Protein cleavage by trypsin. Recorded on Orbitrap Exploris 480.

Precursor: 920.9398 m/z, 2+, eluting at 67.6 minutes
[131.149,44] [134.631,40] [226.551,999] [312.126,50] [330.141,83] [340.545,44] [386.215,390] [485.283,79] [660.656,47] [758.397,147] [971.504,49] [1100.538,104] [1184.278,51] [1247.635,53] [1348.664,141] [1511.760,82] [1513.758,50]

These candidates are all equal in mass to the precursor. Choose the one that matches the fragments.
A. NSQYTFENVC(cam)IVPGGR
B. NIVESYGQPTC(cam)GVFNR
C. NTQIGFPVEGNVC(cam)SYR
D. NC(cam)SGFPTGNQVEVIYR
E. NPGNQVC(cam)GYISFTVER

Selected: A, NSQYTFENVC(cam)IVPGGR. Matched b and y ion counts: 8 for A, 0 for B, 1 for C, 0 for D and 0 for E.

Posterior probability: 99%
Peak labels:
| m/z | ion |
|---|---|
| 312.126 | b3-H2O |
| 330.141 | b3 |
| 386.215 | y4 |
| 485.283 | y5 |
| 758.397 | y7 |
| 971.504 | y9 |
| 1100.538 | y10 |
| 1247.635 | y11 |
| 1348.664 | y12 |